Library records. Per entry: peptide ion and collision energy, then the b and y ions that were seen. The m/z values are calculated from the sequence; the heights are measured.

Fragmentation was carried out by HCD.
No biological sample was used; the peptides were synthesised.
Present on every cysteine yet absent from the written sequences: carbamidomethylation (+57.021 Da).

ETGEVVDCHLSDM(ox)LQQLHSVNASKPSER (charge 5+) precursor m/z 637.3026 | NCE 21
231.0975/100 <b2>
488.2463/75 <y4>
606.3100/50 <y11^2+>
652.6583/25 <y17^3+>
662.8521/25 <y12^2+>
681.6690/75 <y18^3+>
719.3636/50 <y19^3+>
726.8813/50 <y13^2+>
730.3254/25 <b7>
856.7358/25 <y22^3+>

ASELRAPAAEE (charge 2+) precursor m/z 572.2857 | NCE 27
148.0604/63 <y1>
159.0764/10 <b2>
277.1030/23 <y2>
288.1190/6 <b3>
348.1401/9 <y3>
363.2007/3 <b7^2+>
398.7192/14 <b8^2+>
401.2031/1 <b4>
419.1772/2 <y4>
434.2378/21 <b9^2+>
493.2511/2 <y9^2+>
498.7591/32 <b10^2+>
516.2300/16 <y5>
536.7671/3 <y10^2+>
557.3042/18 <b5>
587.2672/9 <y6>
628.3413/26 <b6>
725.3940/5 <b7>
743.3682/12 <y7>
796.4312/49 <b8>
856.4523/15 <y8>
867.4683/100 <b9>
985.4949/11 <y9>
996.5109/64 <b10>
1072.5270/2 <y10>

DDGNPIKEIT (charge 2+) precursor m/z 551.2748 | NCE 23
120.0655/71 <y1>
231.0612/23 <b2>
233.1496/12 <y2>
288.0826/10 <b3>
350.7156/8 <y6^2+>
362.1922/3 <y3>
370.6823/2 <b7^2+>
402.1255/52 <b4>
407.7371/3 <y7^2+>
435.2036/39 <b8^2+>
436.2478/2 <y8^2+>
490.2871/12 <y4>
491.7456/23 <b9^2+>
499.1783/3 <b5>
603.3712/3 <y5>
612.2624/9 <b6>
700.4240/87 <y6>
740.3574/8 <b7>
814.4669/3 <y7>
869.4000/100 <b8>
871.4883/6 <y8>
982.4840/65 <b9>

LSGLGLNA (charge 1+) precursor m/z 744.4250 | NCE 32
201.1234/16 <b2>
204.0979/71 <y2>
258.1448/53 <b3>
317.1819/12 <y3>
371.2289/17 <b4>
374.2034/16 <y4>
428.2504/100 <b5>
487.2875/10 <y5>
541.3344/33 <b6>
544.3090/12 <y6>
631.3409/6 <y7>
655.3774/12 <b7>

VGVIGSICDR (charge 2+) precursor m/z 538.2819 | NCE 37
157.0972/16 <b2>
175.1190/23 <y1>
256.1656/26 <b3>
290.1459/3 <y2>
450.1765/7 <y3>
563.2606/7 <y4>
650.2927/16 <y5>
707.3141/100 <y6>
820.3982/46 <y7>
919.4666/3 <y8>
976.4880/15 <y9>

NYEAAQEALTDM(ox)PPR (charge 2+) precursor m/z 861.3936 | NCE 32
175.1190/9 <y1>
272.1717/6 <y2>
278.1135/100 <b2>
369.2245/68 <y3>
407.1561/90 <b3>
478.1932/40 <b4>
516.2599/59 <y4>
549.2303/16 <b5>
631.2868/33 <y5>
677.2889/5 <b6>
732.3345/57 <y6>
806.3315/8 <b7>
845.4186/50 <y7>
877.3687/5 <b8>
916.4557/65 <y8>
1045.4983/58 <y9>
1173.5569/41 <y10>
1244.5940/45 <y11>
1315.6311/35 <y12>
1444.6737/17 <y13>

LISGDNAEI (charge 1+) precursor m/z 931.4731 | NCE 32
132.1019/3 <y1>
227.1754/100 <b2>
261.1445/18 <y2>
314.2074/25 <b3>
332.1816/7 <y3>
371.2289/4 <b4>
446.2245/8 <y4>
486.2558/47 <b5>
600.2988/34 <b6>
618.2729/4 <y6>
671.3359/81 <b7>
705.3050/24 <y7>
800.3785/23 <b8>

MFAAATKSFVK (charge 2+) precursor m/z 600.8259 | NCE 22
147.1128/23 <y1>
246.1812/8 <y2>
279.1162/66 <b2>
350.1533/47 <b3>
361.1887/3 <b7^2+>
393.2496/3 <y3>
421.1904/18 <b4>
426.2529/12 <y8^2+>
461.7715/86 <y9^2+>
480.2816/11 <y4>
492.2275/12 <b5>
535.3057/56 <y10^2+>
608.3766/11 <y5>
709.4243/34 <y6>
721.3702/3 <b7>
780.4614/50 <y7>
808.4022/3 <b8>
851.4985/53 <y8>
922.5356/100 <y9>
955.4706/6 <b9>
1054.5391/23 <b10>
1069.6040/16 <y10>

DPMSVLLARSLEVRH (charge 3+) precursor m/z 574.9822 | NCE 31
156.0768/4 <y1>
213.0870/18 <b2>
344.1275/8 <b3>
411.2463/7 <y3>
431.1595/7 <b4>
448.7567/2 <y7^2+>
484.2752/8 <y8^2+>
530.2279/2 <b5>
540.2889/2 <y4>
540.8173/19 <y9^2+>
597.3593/44 <y10^2+>
643.3120/2 <b6>
646.8935/35 <y11^2+>
690.4095/100 <y12^2+>
740.4050/2 <y6>
755.9297/47 <y13^2+>
804.4561/2 <y14^2+>

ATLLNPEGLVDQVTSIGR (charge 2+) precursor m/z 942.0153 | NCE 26
173.0921/2 <b2>
175.1190/3 <y1>
232.1404/13 <y2>
286.1761/22 <b3>
345.2245/3 <y3>
399.2602/13 <b4>
432.2565/6 <y4>
513.3031/16 <b5>
533.3042/9 <y5>
632.3726/5 <y6>
685.8674/27 <y13^2+>
739.3985/1 <b7>
742.8888/10 <y14^2+>
760.4312/8 <y7>
796.4199/2 <b8>
799.4308/2 <y15^2+>
855.9729/2 <y16^2+>
875.4581/16 <y8>
909.5040/4 <b9>
974.5266/15 <y9>
1008.5724/1 <b10>
1087.6106/4 <y10>
1144.6321/17 <y11>
1273.6747/6 <y12>
1350.7263/1 <b13>
1370.7274/100 <y13>
1484.7704/21 <y14>
1597.8544/3 <y15>

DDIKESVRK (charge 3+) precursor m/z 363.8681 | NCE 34
147.1128/17 <y1>
245.1608/10 <y4^2+>
373.7296/34 <y6^2+>
402.2823/9 <y3>
430.2716/7 <y7^2+>
489.3144/38 <y4>
618.3569/100 <y5>
746.4519/18 <y6>

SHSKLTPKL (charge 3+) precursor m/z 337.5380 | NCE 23
132.1019/27 <y1>
179.1284/5 <y3^2+>
220.6162/6 <b4^2+>
225.0982/90 <b2>
229.6523/5 <y4^2+>
260.1969/25 <y2>
277.1583/19 <b5^2+>
286.1943/2 <y5^2+>
312.1302/15 <b3>
327.6821/22 <b6^2+>
350.2418/1 <y6^2+>
357.2496/100 <y3>
376.2085/7 <b7^2+>
393.7578/44 <y7^2+>
440.2560/46 <b8^2+>
458.2973/49 <y4>
462.2873/22 <y8^2+>
553.3093/6 <b5>
571.3813/13 <y5>
654.3569/15 <b6>
751.4097/2 <b7>

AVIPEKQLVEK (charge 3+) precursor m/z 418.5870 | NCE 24
147.1128/3 <y1>
171.1128/17 <b2>
276.1554/2 <y2>
284.1969/3 <b3>
375.2238/1 <y3>
485.7820/100 <y8^2+>
488.3079/2 <y4>
542.3240/50 <y9^2+>
591.8583/2 <y10^2+>
616.3665/2 <y5>
744.4614/4 <y6>
873.5040/4 <y7>
970.5568/4 <y8>